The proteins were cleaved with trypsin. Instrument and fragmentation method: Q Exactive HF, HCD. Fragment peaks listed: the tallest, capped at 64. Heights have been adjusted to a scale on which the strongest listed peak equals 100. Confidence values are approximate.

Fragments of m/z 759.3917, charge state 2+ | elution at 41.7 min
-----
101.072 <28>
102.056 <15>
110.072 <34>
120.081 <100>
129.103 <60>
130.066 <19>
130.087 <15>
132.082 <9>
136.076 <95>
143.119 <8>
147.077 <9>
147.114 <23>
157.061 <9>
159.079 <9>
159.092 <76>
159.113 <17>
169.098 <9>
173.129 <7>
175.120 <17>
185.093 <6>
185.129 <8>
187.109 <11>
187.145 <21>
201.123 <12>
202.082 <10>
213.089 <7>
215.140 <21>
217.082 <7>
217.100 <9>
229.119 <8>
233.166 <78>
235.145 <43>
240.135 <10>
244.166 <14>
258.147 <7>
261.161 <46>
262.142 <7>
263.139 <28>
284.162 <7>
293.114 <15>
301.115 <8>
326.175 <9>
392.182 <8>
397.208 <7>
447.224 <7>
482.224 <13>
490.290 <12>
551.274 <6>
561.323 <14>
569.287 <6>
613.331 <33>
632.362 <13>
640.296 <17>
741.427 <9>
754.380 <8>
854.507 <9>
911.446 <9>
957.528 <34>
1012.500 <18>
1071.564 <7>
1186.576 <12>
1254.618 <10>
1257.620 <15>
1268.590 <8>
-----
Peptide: FLADNPDIAATLEK
Match probability: 90%
Formula: C68H108N16O23
Calculated monoisotopic mass: 1516.7773 Da
Intensity explained: 40%
Bond coverage: 8 of 13
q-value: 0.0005
Observed mass: 1516.769 Da
Order not shown by the fragments: F1-L2, P6-I8, T11-E13
Matched peaks:
147.11,y1
490.29,y4
561.32,y5
632.36,y6
957.53,y9
1071.56,y10
1186.58,y11
1257.62,y12
261.16,b2
447.22,b4
129.10,y1-H2O
130.09,y1-NH3
258.15,y2-H2O
640.30,b6-H2O
233.17,a2
301.12,int ADN
397.21,int PDIA
102.06,imm E
120.08,imm F